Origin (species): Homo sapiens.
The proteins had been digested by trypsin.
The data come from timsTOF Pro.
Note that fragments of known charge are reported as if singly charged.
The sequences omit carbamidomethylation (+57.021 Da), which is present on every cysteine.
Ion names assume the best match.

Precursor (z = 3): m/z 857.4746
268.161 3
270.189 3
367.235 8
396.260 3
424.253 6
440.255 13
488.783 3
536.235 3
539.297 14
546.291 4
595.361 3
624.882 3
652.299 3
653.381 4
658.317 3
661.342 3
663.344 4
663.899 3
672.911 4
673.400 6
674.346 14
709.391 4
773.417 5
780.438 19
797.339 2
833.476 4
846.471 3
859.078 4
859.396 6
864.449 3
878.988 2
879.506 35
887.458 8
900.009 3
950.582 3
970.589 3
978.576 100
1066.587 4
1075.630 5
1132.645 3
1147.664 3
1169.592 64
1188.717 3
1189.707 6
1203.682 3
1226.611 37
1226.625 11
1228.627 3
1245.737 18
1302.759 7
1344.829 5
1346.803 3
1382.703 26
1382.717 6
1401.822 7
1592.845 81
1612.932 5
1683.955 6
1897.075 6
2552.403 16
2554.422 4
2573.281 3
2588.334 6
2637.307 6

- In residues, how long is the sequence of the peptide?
  A total of 24 residues.

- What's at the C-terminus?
  That is arginine (R).

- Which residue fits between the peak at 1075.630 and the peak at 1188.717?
  The difference is 113.087, which corresponds to leucine or isoleucine (L/I), residue mass 113.084.

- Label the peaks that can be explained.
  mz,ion
270.189,b2
367.235,internal-VPIG
440.255,b8++
539.297,b5
546.291,y4
663.344,y12++
663.899,b13-H2O++
672.911,b13++
674.346,y5
773.417,y6
780.438,b7
833.476,b17-H2O++
846.471,y16++
879.506,b8
887.458,y7
950.582,a9
978.576,b9
1075.630,b10
1169.592,y10
1188.717,b11
1226.611,y11
1245.737,b12
1382.703,y13
1401.822,b14
1592.845,y15
1612.932,b16
1683.955,b17
1897.075,b19

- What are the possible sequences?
  RLPGDIQVVPIGVGPNANVQELER (firm)